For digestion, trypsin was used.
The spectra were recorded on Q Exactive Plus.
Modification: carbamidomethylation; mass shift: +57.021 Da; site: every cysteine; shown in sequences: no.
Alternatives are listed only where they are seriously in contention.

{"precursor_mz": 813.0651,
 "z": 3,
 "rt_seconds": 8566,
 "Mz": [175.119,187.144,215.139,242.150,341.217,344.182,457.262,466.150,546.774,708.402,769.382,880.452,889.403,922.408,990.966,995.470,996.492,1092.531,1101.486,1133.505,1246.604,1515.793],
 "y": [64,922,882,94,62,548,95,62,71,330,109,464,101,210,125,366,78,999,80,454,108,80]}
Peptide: TLEIPGSSDPNIVPDGDFSSLVR + a sodium ion in place of a proton (+21.982 Da) (site open) (0.90)
Labelled peaks:
* 1092.531 = y10
* 187.144 = a2
* 215.139 = b2
* 344.182 = b3
* 880.452 = y8
* 1133.505 = b11
* 995.470 = y9
* 708.402 = y6
* 922.408 = b9
* 990.966 = y19^2
* 1246.604 = b12
* 457.262 = b4
* 1515.793 = y14
* 546.774 = y10^2
* 175.119 = y1